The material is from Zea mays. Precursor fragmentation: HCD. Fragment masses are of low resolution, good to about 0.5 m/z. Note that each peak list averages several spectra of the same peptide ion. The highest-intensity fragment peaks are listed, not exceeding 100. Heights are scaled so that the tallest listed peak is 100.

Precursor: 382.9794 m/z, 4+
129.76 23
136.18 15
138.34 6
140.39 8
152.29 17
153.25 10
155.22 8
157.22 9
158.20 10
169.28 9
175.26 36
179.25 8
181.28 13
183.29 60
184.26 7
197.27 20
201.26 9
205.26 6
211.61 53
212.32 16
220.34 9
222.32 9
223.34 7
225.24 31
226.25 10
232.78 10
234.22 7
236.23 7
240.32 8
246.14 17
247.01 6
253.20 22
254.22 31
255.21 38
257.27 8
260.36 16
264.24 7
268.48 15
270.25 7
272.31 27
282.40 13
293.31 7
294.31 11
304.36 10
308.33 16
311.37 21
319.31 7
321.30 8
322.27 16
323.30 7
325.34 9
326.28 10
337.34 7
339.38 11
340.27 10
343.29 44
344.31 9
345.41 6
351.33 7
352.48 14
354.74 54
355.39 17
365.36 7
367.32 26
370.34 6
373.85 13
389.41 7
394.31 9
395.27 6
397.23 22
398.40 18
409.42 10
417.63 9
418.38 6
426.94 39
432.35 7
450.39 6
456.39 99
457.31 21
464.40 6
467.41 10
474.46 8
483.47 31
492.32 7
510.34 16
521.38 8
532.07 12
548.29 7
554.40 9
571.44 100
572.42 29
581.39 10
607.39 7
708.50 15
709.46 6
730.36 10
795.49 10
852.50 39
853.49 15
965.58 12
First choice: KKPLPLGSHDIAPR
Probability: 0.99
PTMs: none; Theoretical neutral mass: 1527.8885 Da; Cleavages seen: 11 of 13; Order not fixed by the main ion series: P3-L4
Annotation:
y1-H2O: 157.22
y1-NH3: 158.20
y1: 175.26
b2-NH3: 240.32
y2-H2O: 254.22
y2-NH3: 255.21
b2: 257.27
y2: 272.31
y3-H2O: 325.34
y3-NH3 or a3: 326.28
b3-NH3: 337.34
b6++: 339.38
y3: 343.29
y7-H2O++: 389.41
y8++: 426.94
b4-NH3: 450.39
y4: 456.39
y4 iso1: 457.31
b4: 467.41
y9++: 483.47
y10++: 532.07
y5-NH3: 554.40
y5: 571.44
y5 iso1: 572.42
y6: 708.50
y6 iso1: 709.46
y7: 795.49
y8: 852.50
y8 iso1: 853.49
y9: 965.58